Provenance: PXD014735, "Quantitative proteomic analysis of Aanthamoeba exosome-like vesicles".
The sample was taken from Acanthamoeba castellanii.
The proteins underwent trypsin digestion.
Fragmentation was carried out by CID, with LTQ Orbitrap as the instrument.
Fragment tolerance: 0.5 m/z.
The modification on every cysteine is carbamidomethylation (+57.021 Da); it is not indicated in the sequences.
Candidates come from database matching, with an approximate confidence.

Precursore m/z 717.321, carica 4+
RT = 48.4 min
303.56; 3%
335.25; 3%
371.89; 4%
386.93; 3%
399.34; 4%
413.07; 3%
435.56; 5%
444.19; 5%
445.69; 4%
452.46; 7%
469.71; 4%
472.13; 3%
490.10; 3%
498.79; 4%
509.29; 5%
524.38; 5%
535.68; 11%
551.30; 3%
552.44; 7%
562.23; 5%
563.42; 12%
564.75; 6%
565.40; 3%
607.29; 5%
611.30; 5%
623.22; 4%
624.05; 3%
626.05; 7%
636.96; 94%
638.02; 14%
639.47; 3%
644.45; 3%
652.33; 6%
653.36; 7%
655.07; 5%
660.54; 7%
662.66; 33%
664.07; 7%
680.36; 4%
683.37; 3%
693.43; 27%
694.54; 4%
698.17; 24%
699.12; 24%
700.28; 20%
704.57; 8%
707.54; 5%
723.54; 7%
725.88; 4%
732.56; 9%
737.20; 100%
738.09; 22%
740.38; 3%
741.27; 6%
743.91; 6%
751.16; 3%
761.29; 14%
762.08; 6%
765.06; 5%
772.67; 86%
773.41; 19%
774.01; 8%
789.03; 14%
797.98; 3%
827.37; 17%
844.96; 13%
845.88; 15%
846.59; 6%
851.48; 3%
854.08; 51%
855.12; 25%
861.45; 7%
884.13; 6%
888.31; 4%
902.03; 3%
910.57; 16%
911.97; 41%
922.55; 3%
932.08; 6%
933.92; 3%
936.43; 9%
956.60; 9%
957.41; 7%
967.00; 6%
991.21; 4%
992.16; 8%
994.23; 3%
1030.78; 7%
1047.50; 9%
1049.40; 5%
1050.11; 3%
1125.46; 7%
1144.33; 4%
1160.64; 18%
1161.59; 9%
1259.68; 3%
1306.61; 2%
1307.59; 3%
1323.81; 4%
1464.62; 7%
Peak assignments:
399.34,y3
636.96,y10++
737.20,y12++
772.67,y13++
854.08,y14++
910.57,y15++
699.12,y17+++
761.29,y19+++
827.37,y21+++
1047.50,b10
1160.64,b11
662.66,b12++
698.17,b13++
844.96,y14-H2O++
732.56,b14-H2O++
789.03,b15-H2O++ or y20-H2O+++
1161.59,b11 M+1
Candidate peptides:
1. TDNGPTGEDCLYASIYLPHSFEHDK (99%)
Modifications: only the fixed ones | Calculated mass: 2865.2552 Da | Explained intensity: 49% | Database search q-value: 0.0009 | From protein: Acetylcholinesterase (ACA1_003110, L8GV58) | Location: 91-115 | Taxon: Acanthamoeba castellanii | Residues whose order the peaks leave open: T1-G4, P5-T6, G7-E8, D9-C10, S14-I15, Y16-E22, H23-K25